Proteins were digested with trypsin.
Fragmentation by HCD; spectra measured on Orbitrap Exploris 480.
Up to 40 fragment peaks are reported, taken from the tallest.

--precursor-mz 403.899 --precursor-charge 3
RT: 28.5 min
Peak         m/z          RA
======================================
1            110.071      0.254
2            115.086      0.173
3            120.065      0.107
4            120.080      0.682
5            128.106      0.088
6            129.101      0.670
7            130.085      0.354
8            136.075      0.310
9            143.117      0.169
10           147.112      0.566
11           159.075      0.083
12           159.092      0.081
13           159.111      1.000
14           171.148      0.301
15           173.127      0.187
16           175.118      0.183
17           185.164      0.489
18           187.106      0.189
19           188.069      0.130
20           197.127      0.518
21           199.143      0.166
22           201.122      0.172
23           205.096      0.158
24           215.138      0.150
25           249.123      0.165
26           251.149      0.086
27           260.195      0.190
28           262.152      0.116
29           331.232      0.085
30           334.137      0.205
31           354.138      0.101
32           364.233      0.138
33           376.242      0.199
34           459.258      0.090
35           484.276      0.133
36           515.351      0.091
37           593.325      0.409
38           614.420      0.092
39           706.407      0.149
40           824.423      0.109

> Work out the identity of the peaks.
m/z 147.112: y(1) +K
m/z 260.195: y(2) +L
m/z 331.232: y(3) +A
m/z 515.351: y(5) +AL
m/z 614.420: y(6) +V
m/z 376.242: y(7)++ +H
m/z 484.276: y(9)++ +SE
m/z 129.101: y(1)-H2O
m/z 130.085: y(1)-NH3
m/z 215.138: a(2)
m/z 354.138: internal SEH
m/z 110.071: imm H

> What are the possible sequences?
ELSEHVALALK
Posterior probability: 0.99

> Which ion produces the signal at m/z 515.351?
The peak at m/z 515.351 is y(5): the last 5 residues (ALALK), charge 1+.

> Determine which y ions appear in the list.
y1, y2, y3, y5, y6, y7 and y9.